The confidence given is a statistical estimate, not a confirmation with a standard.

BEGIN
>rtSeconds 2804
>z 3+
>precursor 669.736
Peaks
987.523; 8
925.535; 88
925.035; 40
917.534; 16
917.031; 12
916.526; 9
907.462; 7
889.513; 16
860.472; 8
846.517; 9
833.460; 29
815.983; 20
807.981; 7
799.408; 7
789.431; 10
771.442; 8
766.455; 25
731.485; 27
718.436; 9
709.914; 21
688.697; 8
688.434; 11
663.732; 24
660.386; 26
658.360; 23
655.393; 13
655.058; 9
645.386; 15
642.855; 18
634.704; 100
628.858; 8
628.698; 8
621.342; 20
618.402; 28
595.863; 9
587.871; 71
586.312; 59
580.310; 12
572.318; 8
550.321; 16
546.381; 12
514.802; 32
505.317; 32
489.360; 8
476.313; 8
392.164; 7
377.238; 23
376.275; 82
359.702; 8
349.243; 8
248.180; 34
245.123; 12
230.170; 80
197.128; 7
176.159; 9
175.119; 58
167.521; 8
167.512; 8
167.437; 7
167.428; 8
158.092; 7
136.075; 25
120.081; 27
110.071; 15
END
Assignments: 175.119: y1 +R, 688.434: y6, 587.871: y8 2+ +K[+229.1629]E, 645.386: y9 2+ +D, 815.983: y12 2+ +VLE, 377.238: b1 +[+229.1629]-F, 476.313: b2 +V, 718.436: b4 +LE, 833.460: b5 +D, 595.863: b6 2+ +K[+229.1629], 660.386: b7 2+ +E, 709.914: b8 2+ +V, 766.455: b9 2+ +L, 917.031: b12 2+ +TLS, 158.092: y1-NH3, 245.123: y2-NH3, 807.981: b10-H2O 2+, 349.243: a1, 663.732: parent-H2O 3+, 120.081: imm F, 230.170: whole tag, 917.534: b12 2+ isotope
Peptide matches:
1) [+229.1629]-FVLEDK[+229.1629]EVLTLSR	0.99
PTMs: a TMT 6/10/11-plex tag on the N-terminus and a TMT 6/10/11-plex tag on K6; Elemental formula: C86[13C]8H157N19[15N]2O26; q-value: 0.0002; Order taken from the database: L3-E4, T10-S12
Looks chimeric with: [+229.1629]-GELEITDLNNVYLER/3 at m/z 669.69, with 580.310: y4, 658.360: b4, 771.442: b5, 907.462: y7, 987.523: b7

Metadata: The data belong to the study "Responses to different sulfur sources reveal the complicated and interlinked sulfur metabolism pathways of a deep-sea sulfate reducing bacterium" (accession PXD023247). The biological material was derived from Oceanidesulfovibrio marinus. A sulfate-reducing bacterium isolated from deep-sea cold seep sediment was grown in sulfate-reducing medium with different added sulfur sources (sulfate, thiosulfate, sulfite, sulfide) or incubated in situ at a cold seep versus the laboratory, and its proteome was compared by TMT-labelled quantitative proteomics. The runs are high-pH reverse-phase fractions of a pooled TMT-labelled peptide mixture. Sample details: run type: fraction series; strain: CS1; material: cells. The protease here was trypsin. Setup: Q Exactive Plus, HCD.